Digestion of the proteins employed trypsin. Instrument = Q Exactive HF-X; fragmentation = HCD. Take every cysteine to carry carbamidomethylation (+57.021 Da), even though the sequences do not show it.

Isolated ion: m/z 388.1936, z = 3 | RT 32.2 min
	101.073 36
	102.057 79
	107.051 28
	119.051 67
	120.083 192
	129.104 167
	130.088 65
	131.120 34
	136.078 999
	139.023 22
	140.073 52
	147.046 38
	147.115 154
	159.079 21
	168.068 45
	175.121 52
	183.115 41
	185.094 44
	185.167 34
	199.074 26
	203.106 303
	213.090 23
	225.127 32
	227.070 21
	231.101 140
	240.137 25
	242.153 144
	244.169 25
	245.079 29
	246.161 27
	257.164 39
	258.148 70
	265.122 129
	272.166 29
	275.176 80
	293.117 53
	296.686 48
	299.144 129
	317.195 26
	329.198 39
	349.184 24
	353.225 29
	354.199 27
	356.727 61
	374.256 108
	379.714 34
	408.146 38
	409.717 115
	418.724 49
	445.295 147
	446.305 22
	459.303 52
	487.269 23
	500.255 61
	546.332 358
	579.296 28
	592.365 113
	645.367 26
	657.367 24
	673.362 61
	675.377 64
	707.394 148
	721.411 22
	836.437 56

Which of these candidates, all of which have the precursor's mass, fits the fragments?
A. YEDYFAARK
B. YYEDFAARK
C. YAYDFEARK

Choice B (YYEDFAARK). b and y ion matches: 8 for A, 10 for B and 3 for C.

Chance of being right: 0.99
Matched peaks: 102.057 imm(E) | 120.083 imm(F) | 129.104 y1-H2O+ | 130.088 y1-NH3+ | 136.078 imm(Y) | 147.115 y1+ | 227.070 ED-H2O internal | 245.079 ED internal | 265.122 YE-CO internal | 293.117 YE internal | 296.686 y5++ | 299.144 a2+ | 354.199 y6++ | 374.256 y3+ | 408.146 YED internal | 409.717 y7-H2O++ | 418.724 y7++ | 445.295 y4+ | 500.255 y8++ | 592.365 y5+ | 707.394 y6+ | 836.437 y7+